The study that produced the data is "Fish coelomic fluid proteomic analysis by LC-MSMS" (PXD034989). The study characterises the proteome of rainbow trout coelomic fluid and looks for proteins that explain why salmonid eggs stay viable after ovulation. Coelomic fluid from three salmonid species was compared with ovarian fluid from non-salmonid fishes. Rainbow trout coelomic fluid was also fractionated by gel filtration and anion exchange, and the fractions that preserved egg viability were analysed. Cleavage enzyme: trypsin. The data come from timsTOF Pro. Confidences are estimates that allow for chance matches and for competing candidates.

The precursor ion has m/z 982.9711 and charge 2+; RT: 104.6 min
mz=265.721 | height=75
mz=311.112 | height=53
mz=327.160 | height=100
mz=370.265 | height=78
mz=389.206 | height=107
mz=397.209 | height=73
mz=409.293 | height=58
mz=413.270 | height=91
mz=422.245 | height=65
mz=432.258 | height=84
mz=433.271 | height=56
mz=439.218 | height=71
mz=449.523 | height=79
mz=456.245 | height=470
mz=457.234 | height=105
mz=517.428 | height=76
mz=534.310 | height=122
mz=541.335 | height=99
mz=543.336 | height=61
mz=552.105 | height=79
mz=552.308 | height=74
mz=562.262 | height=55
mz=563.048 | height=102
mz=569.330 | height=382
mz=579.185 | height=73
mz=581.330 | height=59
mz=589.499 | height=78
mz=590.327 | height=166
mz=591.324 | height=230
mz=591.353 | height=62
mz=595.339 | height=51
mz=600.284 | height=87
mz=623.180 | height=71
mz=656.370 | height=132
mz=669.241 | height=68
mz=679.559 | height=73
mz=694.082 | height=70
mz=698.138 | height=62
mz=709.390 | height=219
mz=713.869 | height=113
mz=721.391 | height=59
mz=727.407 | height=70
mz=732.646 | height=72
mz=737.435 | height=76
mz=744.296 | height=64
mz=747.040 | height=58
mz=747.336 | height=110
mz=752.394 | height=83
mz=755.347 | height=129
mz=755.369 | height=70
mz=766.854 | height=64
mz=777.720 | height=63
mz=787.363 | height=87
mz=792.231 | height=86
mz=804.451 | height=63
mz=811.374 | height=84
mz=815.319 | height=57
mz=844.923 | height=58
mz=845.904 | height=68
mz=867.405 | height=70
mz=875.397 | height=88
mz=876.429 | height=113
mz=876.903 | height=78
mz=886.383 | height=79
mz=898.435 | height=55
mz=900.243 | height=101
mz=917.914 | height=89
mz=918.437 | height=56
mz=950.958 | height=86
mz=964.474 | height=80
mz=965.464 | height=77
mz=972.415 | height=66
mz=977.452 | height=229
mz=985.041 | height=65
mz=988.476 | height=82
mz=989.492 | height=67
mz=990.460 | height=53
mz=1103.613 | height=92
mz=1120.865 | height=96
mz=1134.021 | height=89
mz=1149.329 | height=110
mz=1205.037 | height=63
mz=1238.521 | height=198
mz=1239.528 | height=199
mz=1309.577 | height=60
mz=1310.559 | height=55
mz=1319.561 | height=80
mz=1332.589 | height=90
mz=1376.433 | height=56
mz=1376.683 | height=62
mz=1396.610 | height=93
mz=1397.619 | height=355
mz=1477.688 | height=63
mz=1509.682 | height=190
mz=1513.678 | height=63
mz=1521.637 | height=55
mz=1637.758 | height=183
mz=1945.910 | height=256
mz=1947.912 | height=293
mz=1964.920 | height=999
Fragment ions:
* 432.26 = y4
* 439.22 = b4-NH3
* 456.25 = b4
* 541.34 = a5
* 552.31 = b5-NH3
* 569.33 = b5
* 590.33 = y6
* 656.37 = b6
* 709.39 = b7-H2O
* 727.41 = b7
* 755.35 = y14++
* 867.41 = y16-NH3++
* 977.45 = y9
* 988.48 = b9
* 1238.52 = y11
* 1239.53 = y11 isotope
* 1309.58 = y12
* 1396.61 = y13
* 1509.68 = y14
* 1637.76 = y15
* 1964.92 = precursor
Sequences that fit:
1. DVLQLSANM(ox)EEEGTGISR: 0.90
PTMs: oxidation on M9; Elemental formula: C79H133N23O33S; Monoisotopic mass: 1963.9157 Da; Precursor mass error: +6.1 ppm; Intensity explained: 38%; Cleavages seen: 8 of 17; Measured neutral mass: 1963.928 Da